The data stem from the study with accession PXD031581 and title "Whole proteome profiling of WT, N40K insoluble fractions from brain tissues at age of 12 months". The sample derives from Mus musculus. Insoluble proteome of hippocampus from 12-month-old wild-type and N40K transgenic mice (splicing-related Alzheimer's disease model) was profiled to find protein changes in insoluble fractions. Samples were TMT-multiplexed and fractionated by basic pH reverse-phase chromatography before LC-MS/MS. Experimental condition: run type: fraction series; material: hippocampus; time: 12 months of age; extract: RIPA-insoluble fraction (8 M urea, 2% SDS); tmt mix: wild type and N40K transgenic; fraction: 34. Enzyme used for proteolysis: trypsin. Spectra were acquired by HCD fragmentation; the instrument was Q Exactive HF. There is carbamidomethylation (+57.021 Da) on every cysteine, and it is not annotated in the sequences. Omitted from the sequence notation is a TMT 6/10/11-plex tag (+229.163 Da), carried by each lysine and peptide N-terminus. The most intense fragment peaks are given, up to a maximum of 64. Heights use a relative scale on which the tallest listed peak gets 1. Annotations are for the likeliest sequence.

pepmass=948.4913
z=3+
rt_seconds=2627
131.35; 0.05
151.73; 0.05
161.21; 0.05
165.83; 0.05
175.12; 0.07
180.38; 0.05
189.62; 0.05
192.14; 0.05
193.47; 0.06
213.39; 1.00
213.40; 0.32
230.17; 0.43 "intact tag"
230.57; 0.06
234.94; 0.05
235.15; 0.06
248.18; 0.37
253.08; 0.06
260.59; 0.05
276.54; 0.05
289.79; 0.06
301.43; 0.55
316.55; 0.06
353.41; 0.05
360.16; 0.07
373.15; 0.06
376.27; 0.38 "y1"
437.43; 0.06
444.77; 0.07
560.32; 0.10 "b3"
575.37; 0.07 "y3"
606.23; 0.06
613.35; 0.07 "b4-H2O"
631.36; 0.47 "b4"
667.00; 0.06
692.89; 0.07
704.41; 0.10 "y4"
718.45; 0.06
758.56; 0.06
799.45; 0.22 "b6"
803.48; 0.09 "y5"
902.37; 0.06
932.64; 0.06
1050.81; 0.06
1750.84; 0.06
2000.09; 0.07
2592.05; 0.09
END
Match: QTTAPATM(+15.99)STAASGTTM(+15.99)GLVEQAK (confidence 90%)
Molecular formula: C112[13C]8H205N29[15N]2O43S2
Calculated mass: 2842.4458 Da
Bond coverage: 7 of 23
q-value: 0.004
Organism: Mus musculus
Measured neutral mass: 2842.452 Da